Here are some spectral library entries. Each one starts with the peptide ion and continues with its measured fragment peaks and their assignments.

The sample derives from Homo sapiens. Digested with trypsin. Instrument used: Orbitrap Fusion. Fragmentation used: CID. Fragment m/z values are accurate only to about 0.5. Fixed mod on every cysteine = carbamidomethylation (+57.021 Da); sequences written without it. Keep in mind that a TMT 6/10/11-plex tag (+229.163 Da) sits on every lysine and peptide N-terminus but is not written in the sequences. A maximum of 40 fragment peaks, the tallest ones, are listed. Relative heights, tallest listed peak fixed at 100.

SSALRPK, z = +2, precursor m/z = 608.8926
[230.21,12];
[345.00,5];
[376.15,8];
[473.34,21] <y2>;
[474.15,5] <y2 13C>;
[495.28,6];
[546.70,5];
[575.46,6];
[576.51,5];
[577.82,9];
[578.97,11];
[582.54,9];
[583.37,5];
[584.21,6];
[586.25,7];
[588.38,21] <b4>;
[589.18,7] <b4 13C>;
[590.08,9];
[591.26,26];
[594.08,7];
[594.97,5];
[596.56,7];
[597.69,7];
[599.74,38] <precursor-H2O^2>;
[600.56,100];
[698.76,5];
[702.41,9];
[720.86,5];
[744.33,6] <b5>;
[753.47,5];
[759.44,8];
[872.29,7];
[901.61,6];
[987.68,9];
[988.53,5];
[1058.71,18];
[1059.64,23];
[1060.72,14];
[1061.64,15];
[1062.60,11]
Reliability: 85%

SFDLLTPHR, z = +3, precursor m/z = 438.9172
[205.17,14] <y3^2>;
[255.73,13] <y4^2>;
[306.11,5];
[312.21,8];
[313.29,4];
[332.20,16];
[342.28,4];
[359.80,16] <y6-H2O^2>;
[368.89,12] <y6^2>;
[370.27,4];
[376.29,7];
[403.15,11] <b5^2>;
[403.89,6];
[409.22,73] <y3>;
[410.24,12] <y3 13C>;
[421.06,9];
[422.89,6];
[424.02,12];
[426.26,5] <y7^2>;
[427.29,8];
[428.26,6];
[429.88,12];
[430.67,11];
[432.29,4];
[433.00,100] <precursor-H2O^3>;
[453.88,34] <b6^2>;
[505.27,4];
[510.28,42] <y4>;
[511.24,8] <y4 13C>;
[514.25,4];
[570.41,4];
[571.32,8] <b8^2>;
[579.32,28] <b3>;
[580.38,8] <b3 13C>;
[623.29,6] <y5>;
[692.40,40] <b4>;
[693.34,12] <b4 13C>;
[805.48,15] <b5>;
[806.52,5] <b5 13C>;
[906.56,4] <b6>
Reliability: 99%

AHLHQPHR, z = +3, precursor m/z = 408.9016
[175.16,20] <y1>;
[230.15,8];
[248.12,6];
[260.55,9];
[266.12,7];
[330.80,42];
[336.32,6];
[337.58,12] <y5^2>;
[338.19,7];
[344.58,24] <b4^2>;
[345.27,8];
[353.31,10];
[358.00,6];
[369.01,7];
[372.60,6];
[373.54,12];
[376.36,6];
[378.36,7];
[379.26,6];
[382.43,9];
[383.61,7];
[384.89,7];
[386.05,11];
[386.90,25];
[387.86,14];
[388.85,13];
[390.09,6];
[391.14,75] <y3-H2O>;
[392.19,11] <y3-H2O 13C>;
[394.41,21] <y6^2>;
[396.55,10];
[397.43,10];
[399.97,100] <b5-H2O^2>;
[400.86,7];
[402.84,50] <precursor-H2O^3>;
[403.53,18];
[438.28,12] <b2>;
[525.79,7] <b7^2>;
[537.29,14] <y4>;
[551.31,21] <b3>
Reliability: 85%

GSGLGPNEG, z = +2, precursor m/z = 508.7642
[187.14,2] <y2-H2O>;
[205.10,1] <y2>;
[341.12,2];
[374.26,1];
[398.14,2];
[399.17,2];
[406.83,2];
[416.19,6] <y4>;
[417.17,1] <y4 13C>;
[431.28,2];
[444.85,1];
[456.22,3] <y5-NH3>;
[457.31,2];
[462.78,17];
[470.59,2];
[471.45,100];
[473.19,14] <y5>;
[474.21,2] <y5 13C>;
[487.43,12];
[488.27,1];
[489.05,1];
[490.45,2];
[491.32,4];
[499.78,11] <precursor-H2O^2>;
[500.38,20];
[543.65,1];
[544.37,19] <b4>;
[545.29,5] <b4 13C>;
[586.30,1];
[601.39,11] <b5>;
[602.33,3] <b5 13C>;
[812.47,5] <b7>;
[813.43,2] <b7 13C>
Reliability: 99%